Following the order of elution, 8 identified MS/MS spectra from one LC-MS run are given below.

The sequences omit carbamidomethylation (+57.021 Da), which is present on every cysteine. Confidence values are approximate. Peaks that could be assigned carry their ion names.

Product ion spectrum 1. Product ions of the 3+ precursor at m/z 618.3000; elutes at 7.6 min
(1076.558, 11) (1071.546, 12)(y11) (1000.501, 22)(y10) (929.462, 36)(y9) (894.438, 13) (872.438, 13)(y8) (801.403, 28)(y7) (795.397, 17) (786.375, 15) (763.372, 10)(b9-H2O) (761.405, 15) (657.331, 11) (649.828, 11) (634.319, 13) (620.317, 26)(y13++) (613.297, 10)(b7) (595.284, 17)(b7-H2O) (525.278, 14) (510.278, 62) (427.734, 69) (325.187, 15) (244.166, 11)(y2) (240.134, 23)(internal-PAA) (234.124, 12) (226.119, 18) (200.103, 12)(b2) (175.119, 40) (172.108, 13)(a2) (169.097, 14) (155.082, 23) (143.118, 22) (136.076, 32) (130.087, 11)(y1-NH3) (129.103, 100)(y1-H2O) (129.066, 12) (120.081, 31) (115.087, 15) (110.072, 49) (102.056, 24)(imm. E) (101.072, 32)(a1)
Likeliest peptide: QAGIGGEPAAAGAGCSPRPK at M+1, probability 90%
Backbone bonds with an ion: 8 of 19; From protein: Male-specific lethal 1 homolog (MSL1, Q68DK7); Order taken from the database: Q1-A2, G3-E7, P8-A9, G14-R18, P19-K20

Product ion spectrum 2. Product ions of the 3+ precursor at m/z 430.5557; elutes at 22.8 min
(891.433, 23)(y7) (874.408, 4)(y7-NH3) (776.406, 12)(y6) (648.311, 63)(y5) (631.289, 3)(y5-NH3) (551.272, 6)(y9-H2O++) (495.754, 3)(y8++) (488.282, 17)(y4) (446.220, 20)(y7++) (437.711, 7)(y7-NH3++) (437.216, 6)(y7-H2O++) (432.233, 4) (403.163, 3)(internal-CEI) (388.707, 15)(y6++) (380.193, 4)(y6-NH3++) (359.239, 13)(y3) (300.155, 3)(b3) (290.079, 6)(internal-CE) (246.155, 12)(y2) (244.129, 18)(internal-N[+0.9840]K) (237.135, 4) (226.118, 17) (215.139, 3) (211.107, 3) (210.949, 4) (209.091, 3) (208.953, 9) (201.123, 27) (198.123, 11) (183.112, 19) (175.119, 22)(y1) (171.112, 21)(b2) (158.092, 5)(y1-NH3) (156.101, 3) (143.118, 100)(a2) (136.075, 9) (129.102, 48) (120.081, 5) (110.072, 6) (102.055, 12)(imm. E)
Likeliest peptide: GLEVN[+0.9840]KCEIAR, probability 99%
Backbone bonds with an ion: 9 of 10; From protein: Coronin-1A (CORO1A, P31146); Order taken from the database: G1-L2

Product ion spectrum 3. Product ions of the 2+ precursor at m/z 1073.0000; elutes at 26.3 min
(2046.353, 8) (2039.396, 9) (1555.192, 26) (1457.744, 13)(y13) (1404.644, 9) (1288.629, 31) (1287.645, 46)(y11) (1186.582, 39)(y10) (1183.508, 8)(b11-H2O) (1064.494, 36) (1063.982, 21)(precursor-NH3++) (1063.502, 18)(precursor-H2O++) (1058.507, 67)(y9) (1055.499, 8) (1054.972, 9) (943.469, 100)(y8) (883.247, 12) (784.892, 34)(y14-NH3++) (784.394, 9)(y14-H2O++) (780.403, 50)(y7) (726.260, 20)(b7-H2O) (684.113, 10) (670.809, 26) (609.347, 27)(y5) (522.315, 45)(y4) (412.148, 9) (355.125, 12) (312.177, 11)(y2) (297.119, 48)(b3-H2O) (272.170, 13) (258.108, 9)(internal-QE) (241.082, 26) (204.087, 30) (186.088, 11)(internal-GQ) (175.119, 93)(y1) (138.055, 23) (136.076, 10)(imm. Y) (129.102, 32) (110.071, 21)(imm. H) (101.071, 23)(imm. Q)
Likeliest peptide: EGQEDQGLTKDYGNSPLHR at M+1, probability 85%
Backbone bonds with an ion: 10 of 18; From protein: Polypyrimidine tract-binding protein 1 (PTBP1, P26599); Order taken from the database: E1-Q6, G7-L8, G13-N14, P16-L17

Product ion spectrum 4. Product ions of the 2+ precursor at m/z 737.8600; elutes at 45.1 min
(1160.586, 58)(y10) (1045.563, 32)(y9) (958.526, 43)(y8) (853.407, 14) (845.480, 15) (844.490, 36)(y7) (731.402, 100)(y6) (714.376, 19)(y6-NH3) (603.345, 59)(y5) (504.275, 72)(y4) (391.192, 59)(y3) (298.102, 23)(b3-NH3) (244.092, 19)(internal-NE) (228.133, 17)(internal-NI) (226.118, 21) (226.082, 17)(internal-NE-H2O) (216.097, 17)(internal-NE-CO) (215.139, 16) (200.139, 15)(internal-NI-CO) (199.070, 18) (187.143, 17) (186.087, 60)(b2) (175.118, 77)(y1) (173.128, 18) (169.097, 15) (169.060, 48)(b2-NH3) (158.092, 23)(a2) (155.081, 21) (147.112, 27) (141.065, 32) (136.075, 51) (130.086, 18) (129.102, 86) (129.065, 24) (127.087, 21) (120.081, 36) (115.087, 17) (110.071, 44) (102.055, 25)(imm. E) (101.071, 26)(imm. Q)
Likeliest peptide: ANEN[+0.9840]SNIQVLSER, probability 99%
Backbone bonds with an ion: 10 of 12; From protein: Pre-mRNA 3'-end-processing factor FIP1 (FIP1L1, Q6UN15); Order taken from the database: A1-N2, S11-E12

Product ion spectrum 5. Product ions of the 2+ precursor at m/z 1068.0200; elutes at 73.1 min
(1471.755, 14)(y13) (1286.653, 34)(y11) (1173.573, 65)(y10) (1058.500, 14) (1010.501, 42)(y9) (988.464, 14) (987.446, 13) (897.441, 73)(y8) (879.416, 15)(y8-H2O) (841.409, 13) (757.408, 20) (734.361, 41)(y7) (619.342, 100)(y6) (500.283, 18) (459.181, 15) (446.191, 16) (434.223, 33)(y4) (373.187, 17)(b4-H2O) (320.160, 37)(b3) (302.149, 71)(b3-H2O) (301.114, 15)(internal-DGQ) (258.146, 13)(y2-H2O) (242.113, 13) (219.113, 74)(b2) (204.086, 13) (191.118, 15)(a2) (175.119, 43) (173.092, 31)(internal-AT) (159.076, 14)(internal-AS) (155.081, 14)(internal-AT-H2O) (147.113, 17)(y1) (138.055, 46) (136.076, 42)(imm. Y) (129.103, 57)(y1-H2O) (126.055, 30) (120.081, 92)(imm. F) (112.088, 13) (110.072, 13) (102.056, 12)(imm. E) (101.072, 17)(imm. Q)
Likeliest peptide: FATASADGQIYIYDGKTGEK, probability 99%
Backbone bonds with an ion: 11 of 19; From protein: WD repeat-containing protein 1 (WDR1, O75083); Order taken from the database: F1-A2, A4-D7, G8-Q9, G15-K16, T17-E19

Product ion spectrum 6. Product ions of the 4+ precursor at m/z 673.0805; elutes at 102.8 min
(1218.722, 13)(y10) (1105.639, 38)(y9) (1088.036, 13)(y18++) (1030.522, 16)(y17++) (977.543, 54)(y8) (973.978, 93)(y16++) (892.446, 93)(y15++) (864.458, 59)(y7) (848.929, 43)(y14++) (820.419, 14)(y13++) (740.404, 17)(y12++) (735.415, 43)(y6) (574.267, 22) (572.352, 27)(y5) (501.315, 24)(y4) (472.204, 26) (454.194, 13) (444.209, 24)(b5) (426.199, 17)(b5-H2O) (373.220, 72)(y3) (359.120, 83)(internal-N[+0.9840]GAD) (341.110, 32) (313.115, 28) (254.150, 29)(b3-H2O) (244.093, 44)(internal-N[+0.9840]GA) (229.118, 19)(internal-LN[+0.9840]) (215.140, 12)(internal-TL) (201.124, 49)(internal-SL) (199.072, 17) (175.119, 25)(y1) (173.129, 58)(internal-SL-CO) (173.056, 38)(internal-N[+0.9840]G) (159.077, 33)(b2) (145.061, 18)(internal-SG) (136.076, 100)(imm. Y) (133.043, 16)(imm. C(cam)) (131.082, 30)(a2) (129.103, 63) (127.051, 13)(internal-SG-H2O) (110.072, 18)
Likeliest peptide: ASLN[+0.9840]GADIYSGCCTLKIEYAKPTR, probability 98%
Backbone bonds with an ion: 18 of 23; From protein: Heterogeneous nuclear ribonucleoprotein L (HNRNPL, P14866); Order taken from the database: A1-S2, L3-G5, C13-T14, P22-T23

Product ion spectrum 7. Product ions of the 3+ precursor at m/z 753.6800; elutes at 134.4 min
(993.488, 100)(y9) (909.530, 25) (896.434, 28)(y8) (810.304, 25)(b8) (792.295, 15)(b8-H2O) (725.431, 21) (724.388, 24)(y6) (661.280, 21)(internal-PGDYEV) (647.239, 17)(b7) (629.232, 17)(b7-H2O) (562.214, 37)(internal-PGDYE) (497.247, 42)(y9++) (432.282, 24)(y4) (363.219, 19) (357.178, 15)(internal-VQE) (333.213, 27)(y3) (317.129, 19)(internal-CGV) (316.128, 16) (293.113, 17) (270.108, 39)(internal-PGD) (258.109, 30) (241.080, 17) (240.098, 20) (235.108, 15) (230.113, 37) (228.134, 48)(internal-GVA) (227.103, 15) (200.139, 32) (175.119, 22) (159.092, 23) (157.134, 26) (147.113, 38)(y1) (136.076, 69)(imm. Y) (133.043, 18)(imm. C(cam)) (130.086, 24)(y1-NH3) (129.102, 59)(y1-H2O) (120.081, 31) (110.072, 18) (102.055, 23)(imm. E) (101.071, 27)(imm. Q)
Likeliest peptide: DGSCGVAYVVQEPGDYEVSVK at M+1, probability 85%
Backbone bonds with an ion: 8 of 20; From protein: Filamin-A (FLNA, P21333); Order taken from the database: D1-A7, V9-E12, G14-D15, Y16-E17, S19-V20

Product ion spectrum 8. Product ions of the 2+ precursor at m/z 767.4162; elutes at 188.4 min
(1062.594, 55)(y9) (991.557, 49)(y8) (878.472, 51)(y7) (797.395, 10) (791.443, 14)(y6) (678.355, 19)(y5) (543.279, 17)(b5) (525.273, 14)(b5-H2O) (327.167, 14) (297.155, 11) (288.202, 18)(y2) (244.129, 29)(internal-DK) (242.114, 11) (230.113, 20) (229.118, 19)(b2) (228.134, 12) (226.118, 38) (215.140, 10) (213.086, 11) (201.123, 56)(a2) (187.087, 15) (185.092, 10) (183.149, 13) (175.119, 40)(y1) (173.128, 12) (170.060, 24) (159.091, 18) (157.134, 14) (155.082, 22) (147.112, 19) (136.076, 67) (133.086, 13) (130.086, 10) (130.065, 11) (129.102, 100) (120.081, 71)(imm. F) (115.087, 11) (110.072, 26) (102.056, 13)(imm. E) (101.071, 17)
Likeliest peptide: DIDKALSIFNELR, probability 99%
Backbone bonds with an ion: 8 of 12; From protein: Cell division cycle protein 23 homolog (CDC23, Q9UJX2); Order taken from the database: D1-I2, D3-K4, F9-E11

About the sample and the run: The sample analysed here came from Homo sapiens. Conditions of this sample: material: peripheral blood mononuclear cells; treatment: inflammatory stimulation; extract: nuclear proteins; method: Q Exactive LC-MS/MS. The peptides come from proteins digested with trypsin. Fragmentation technique: HCD.